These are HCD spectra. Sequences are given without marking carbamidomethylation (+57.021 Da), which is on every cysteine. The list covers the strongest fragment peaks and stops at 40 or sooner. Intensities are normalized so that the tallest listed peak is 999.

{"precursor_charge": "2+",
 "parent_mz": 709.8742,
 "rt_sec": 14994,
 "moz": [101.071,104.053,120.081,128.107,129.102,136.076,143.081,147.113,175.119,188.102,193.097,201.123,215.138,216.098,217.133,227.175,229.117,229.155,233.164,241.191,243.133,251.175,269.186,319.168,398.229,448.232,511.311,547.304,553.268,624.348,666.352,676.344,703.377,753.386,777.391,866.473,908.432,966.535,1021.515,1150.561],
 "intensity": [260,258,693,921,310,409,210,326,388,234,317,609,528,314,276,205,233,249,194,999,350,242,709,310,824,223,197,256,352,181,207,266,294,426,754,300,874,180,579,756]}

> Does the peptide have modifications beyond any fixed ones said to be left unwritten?
Yes, it is modified: acetylation on the N-terminus.

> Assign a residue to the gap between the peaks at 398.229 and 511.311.
Gap 113.082: leucine or isoleucine (L/I), residue mass 113.084.

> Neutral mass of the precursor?
1417.734 Da; that is (m/z − 1.00728) times 2.

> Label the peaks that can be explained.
{"175.119": "y1", "448.232": "y3", "547.304": "y4", "676.344": "y5", "777.391": "y6", "908.432": "y7", "1021.515": "y8", "1150.561": "y9", "269.186": "b2", "398.229": "b3", "511.311": "b4", "251.175": "b2-H2O", "128.107": "a1", "241.191": "a2", "201.123": "EV-CO internal", "215.138": "LE-CO internal", "229.117": "EV internal", "243.133": "LE internal", "104.053": "immonium M"}

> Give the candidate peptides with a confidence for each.
(ac)-LLELMTEVLCR
Assignment confidence: 0.99
Likely also present: NTPAMYVAIQAVLSLYASGR [z=3] - b2 216.098, y5 553.268, y6 666.352, y7 753.386, y8 866.473